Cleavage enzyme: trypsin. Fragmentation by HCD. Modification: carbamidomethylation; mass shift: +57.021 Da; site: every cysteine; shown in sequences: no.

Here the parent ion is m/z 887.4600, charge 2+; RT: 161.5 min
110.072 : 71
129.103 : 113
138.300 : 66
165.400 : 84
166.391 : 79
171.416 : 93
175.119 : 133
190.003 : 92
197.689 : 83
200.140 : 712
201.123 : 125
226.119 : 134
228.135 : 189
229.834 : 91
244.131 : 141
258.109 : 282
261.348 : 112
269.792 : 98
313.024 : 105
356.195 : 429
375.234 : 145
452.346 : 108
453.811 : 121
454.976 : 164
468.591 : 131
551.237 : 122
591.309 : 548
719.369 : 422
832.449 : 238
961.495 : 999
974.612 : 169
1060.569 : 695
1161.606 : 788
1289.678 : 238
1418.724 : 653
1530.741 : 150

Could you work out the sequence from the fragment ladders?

The neutral mass calculated from the precursor m/z 887.4600 and charge 2+ is 1772.905 Da.

The y-ion series, read from the C-terminus, with a start of 19.018 (water plus a proton):
y1 175.119: +156.101 = R
y3 375.234: +200.115 = tentatively L/I + S, or T + V, order unknown
y5 591.309: +216.075 = tentatively D + T, or E + S, order unknown
y6 719.369: +128.060 = Q
y7 832.449: +113.080 = L/I
y8 961.495: +129.046 = a mass that would fit E
y9 1060.569: +99.074 = V
y10 1161.606: +101.037 = T
y11 1289.678: +128.072 = Q
y12 1418.724: +129.046 = E
Between the last y ion and the whole peptide (MH+): 355.19 = a gap that this step does not resolve

With a proton (1.007) as the starting point, the b ladder from the N-terminus reads:
b2 228.135: +227.128 = tentatively A + R, or L/I + N, or Q + V, order unknown
b3 356.195: +128.060 = Q

What the steps support is <227.128>QEQTV<129.046>LQ<216.075><200.115>R; they leave the rest open. Read L as L or I.

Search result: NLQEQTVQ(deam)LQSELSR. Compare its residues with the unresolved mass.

The gap of 227.128 is NL, calculated 227.127.
The gap of 129.046 is Q(deam), calculated 129.043.
The gap of 216.075 is SE, calculated 216.075.
The gap of 200.115 is LS, calculated 200.116.
The peptide's calculated mass is 1772.890 Da.

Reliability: 90%
Fragment ions: 175.119 (y1), 200.140 (a2), 201.123 (int. TV), 228.135 (b2), 258.109 (int. QE), 356.195 (b3), 375.234 (y3), 591.309 (y5), 719.369 (y6), 832.449 (y7), 961.495 (y8), 1060.569 (y9), 1161.606 (y10), 1289.678 (y11), 1418.724 (y12)